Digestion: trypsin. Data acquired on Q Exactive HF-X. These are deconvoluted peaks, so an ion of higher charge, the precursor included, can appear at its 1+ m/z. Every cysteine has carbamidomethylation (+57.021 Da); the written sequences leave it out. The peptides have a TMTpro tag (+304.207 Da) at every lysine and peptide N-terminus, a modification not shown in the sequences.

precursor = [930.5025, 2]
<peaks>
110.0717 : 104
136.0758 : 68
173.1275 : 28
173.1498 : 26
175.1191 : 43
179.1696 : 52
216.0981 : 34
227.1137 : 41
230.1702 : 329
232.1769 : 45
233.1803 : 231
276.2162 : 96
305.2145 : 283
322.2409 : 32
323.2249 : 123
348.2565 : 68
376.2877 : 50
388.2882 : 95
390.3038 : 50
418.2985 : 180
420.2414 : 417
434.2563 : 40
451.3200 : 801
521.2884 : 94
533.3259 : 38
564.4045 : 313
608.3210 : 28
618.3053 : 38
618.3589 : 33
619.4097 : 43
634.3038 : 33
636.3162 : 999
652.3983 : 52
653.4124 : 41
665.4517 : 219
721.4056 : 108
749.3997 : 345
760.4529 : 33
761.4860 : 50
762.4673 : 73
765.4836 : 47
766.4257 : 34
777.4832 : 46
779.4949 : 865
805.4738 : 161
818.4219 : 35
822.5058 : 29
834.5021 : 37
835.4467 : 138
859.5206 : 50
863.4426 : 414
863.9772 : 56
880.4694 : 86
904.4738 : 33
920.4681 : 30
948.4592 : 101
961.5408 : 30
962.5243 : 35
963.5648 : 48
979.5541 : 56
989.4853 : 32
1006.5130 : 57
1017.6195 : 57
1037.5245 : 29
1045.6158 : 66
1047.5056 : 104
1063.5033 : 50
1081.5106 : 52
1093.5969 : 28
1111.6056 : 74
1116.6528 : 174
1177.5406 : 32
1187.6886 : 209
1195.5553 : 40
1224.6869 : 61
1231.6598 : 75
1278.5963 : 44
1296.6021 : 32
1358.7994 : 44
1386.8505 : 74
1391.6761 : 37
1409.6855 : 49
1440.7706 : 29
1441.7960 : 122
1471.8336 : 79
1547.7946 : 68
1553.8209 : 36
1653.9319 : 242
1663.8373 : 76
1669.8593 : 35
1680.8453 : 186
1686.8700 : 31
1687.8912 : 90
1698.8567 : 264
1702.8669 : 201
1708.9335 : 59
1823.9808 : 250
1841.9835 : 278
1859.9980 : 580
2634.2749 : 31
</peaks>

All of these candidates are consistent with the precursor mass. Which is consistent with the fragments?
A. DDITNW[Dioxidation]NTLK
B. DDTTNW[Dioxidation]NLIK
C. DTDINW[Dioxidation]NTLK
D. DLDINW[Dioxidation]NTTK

Answer: C
For the b and y ions, the match counts are 13 for A, 8 for B, 16 for C and 6 for D.

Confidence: fairly high
Interpreted peaks: y1 +K = 451.3200, y2 +L = 564.4045, y3 +T = 665.4517, y4 +N = 779.4949, y6 +NW[Dioxidation] = 1111.6056, y7 +I = 1224.6869, y9 +TD = 1440.7706, b1 +D = 420.2414, b2 +T = 521.2884, b3 +D = 636.3162, b4 +I = 749.3997, b5 +N = 863.4426, b6 +W[Dioxidation] = 1081.5106, b7 +N = 1195.5553, b8 +T = 1296.6021, b9 +L = 1409.6855, y4-18 = 761.4860, y4-17 = 762.4673, y5-18 = 979.5541, y6-18 = 1093.5969, b3-18 = 618.3053, b6-18 = 1063.5033, b7-18 = 1177.5406, b8-18 = 1278.5963, b9-18 = 1391.6761, a3 = 608.3210, a4 = 721.4056, a5 = 835.4467, prec = 1859.9980, int(NT) = 216.0981, whole tag = 305.2145